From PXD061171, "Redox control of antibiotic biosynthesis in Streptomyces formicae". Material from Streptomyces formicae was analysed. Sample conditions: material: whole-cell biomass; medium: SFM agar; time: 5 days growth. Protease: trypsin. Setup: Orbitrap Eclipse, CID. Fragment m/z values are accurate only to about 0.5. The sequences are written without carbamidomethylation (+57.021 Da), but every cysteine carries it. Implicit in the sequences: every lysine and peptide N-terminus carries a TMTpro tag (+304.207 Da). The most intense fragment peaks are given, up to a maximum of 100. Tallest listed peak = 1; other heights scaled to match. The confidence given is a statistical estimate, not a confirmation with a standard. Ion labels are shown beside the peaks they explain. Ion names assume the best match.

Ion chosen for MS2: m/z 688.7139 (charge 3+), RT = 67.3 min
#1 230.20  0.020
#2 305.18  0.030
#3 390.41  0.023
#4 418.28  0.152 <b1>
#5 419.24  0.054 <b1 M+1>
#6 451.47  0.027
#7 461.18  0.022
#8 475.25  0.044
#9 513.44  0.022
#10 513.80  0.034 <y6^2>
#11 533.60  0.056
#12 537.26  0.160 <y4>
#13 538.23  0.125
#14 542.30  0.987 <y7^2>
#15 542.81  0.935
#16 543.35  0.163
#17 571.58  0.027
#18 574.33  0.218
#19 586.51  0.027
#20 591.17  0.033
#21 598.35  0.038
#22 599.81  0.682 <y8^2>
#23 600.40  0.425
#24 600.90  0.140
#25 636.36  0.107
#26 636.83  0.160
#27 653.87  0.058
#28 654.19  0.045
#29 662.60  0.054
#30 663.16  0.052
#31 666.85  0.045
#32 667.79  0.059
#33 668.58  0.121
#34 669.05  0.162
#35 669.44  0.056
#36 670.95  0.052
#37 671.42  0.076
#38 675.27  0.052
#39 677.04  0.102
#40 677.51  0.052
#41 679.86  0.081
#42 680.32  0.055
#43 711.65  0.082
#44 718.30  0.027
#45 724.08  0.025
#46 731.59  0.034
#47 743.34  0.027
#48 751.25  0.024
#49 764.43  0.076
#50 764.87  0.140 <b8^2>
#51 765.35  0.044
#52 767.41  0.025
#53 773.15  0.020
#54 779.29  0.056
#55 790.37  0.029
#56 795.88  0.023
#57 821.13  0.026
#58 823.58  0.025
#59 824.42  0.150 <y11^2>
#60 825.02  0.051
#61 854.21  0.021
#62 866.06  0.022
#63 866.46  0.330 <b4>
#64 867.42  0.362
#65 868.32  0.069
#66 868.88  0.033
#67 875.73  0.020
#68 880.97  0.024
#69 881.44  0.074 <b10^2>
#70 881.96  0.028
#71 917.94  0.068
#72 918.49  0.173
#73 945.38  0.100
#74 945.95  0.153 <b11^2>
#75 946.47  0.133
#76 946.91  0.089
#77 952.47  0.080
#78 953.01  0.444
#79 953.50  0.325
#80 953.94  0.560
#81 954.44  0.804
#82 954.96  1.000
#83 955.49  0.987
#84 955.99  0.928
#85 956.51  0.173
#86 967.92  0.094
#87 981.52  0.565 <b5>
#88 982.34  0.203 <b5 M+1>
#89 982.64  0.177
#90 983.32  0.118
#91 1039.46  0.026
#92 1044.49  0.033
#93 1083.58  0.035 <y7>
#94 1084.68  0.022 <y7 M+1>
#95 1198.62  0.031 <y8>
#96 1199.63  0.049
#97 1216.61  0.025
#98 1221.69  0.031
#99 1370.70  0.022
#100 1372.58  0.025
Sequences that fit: {"LWFDDGGKPHQR": "99%"}
Chemical formula: C82[13C]14H144N22[15N]4O24 | Theoretical neutral mass: 2063.1198 Da | Share of listed intensity explained: 25% | Organism: Streptomyces formicae | Observed mass: 2063.120 Da | Stretches of unproven order: W2-D4, G7-K8, P9-H10